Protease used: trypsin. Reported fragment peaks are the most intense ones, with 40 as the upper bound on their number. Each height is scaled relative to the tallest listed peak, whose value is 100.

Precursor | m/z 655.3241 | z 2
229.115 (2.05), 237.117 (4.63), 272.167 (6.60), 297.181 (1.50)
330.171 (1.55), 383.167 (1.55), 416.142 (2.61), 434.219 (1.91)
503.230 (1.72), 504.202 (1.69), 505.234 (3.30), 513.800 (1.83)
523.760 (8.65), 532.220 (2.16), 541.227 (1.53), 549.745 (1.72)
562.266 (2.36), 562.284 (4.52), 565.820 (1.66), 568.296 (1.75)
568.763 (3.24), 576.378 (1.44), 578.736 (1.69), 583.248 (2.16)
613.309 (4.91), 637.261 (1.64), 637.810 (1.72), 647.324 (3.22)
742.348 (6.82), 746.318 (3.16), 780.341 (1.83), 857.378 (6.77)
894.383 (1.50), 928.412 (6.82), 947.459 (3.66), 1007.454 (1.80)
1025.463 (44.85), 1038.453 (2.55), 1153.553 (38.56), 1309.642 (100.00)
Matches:
1) GVKPADEYQFR | confident, 99%
Modifications: none
Molecular formula: C59H88N16O18
Monoisotopic mass: 1308.6463 Da
Precursor mass error: -9.6 ppm
Specificity: one end was not made by the enzyme
Fragment annotation: 568.76 = y9-NH3(2+), 613.31 = y4, 742.35 = y5, 857.38 = y6, 928.41 = y7, 1007.45 = y8-H2O, 1025.46 = y8, 1153.55 = y9, 1309.64 = prec